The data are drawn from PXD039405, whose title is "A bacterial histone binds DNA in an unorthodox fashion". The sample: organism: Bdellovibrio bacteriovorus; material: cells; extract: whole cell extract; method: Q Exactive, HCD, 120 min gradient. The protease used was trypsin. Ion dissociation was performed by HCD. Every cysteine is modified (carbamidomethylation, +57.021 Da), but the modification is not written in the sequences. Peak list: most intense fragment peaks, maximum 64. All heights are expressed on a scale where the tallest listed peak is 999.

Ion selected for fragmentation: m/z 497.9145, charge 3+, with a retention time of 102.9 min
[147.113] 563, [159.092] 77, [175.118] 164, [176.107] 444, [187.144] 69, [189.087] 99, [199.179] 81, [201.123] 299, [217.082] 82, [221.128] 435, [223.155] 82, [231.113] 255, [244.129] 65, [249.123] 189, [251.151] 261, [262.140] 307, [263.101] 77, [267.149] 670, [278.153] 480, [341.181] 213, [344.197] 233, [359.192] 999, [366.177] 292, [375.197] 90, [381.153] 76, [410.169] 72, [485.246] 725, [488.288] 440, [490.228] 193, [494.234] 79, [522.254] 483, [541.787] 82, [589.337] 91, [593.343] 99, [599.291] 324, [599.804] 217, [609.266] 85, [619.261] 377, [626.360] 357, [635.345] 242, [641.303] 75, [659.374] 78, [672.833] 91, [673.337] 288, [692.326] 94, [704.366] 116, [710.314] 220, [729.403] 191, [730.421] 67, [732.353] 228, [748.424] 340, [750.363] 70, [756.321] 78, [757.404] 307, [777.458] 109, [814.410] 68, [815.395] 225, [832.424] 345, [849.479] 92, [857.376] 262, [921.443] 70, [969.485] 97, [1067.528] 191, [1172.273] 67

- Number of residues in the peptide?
  The peptide has 12 residues.

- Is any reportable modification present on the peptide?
  No, there is none to report.

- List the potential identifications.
  FFDLHQDTPLMK (0.99)

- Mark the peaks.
  * 147.113 = y1
* 267.149 = a2
* 278.153 = y2
* 366.177 = DLH internal
* 381.153 = HQD internal
* 410.169 = b3
* 485.246 = y8++
* 488.288 = y4
* 494.234 = DLHQ internal
* 541.787 = y9++
* 589.337 = y5
* 672.833 = y11++
* 704.366 = y6
* 814.410 = y7-H2O
* 815.395 = y7-NH3
* 832.424 = y7
* 969.485 = y8
Likely interfering peptide: DRIGLAMIEDAER (3+), giving y1 175.118, y3 375.197, y4 490.228, b6 626.360, y6 732.353, b7 757.404